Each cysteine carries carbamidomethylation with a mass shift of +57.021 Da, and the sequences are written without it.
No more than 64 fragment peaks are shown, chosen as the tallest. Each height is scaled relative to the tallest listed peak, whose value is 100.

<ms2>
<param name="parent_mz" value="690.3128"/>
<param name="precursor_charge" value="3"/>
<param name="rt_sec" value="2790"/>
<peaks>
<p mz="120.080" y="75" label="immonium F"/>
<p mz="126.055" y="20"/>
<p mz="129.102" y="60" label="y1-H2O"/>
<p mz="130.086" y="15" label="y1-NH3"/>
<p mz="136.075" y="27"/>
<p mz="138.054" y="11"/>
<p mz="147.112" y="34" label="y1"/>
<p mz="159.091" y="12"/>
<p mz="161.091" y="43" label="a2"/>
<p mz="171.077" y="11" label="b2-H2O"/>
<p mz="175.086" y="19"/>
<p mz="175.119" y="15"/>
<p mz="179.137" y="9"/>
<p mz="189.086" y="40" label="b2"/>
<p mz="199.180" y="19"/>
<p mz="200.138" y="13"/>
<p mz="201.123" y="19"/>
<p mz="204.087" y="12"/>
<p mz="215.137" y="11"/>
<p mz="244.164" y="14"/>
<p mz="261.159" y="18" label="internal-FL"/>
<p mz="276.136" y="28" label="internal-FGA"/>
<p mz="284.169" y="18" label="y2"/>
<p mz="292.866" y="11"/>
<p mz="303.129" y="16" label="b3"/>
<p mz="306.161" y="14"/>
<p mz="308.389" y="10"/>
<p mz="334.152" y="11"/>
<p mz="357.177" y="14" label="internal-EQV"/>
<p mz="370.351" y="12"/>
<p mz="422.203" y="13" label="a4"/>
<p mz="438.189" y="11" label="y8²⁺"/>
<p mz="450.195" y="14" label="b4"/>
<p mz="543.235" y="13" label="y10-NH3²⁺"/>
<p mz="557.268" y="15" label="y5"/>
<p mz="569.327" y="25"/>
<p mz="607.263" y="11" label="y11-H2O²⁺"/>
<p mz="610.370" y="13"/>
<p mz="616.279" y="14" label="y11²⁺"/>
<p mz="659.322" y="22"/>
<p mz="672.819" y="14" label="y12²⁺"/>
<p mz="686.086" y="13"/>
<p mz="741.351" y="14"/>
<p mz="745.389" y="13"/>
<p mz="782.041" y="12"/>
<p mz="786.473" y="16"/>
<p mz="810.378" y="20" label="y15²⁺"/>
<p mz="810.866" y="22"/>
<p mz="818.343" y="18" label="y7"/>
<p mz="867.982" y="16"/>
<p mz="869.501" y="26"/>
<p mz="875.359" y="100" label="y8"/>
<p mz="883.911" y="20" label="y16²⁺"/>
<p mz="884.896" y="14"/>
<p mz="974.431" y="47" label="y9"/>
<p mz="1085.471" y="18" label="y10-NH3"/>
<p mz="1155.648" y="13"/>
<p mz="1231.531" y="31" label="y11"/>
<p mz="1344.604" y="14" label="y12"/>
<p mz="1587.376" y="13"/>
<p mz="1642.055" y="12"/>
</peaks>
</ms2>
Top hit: TSNFGAFLEQVGCTSGEHK [90%]
PTMs: only the fixed ones; Intensity explained: 60%; Bonds covered: 11 of 18; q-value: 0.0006

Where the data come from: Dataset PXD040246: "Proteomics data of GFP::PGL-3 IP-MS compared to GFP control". The sample was sourced from Caenorhabditis elegans. Experimental condition: material: embryos; treatment: heat stress (26 °C); extract: GFP-Trap immunoprecipitation. Peptides were generated by digestion with trypsin. Spectra were recorded on Orbitrap Exploris 480 using HCD fragmentation.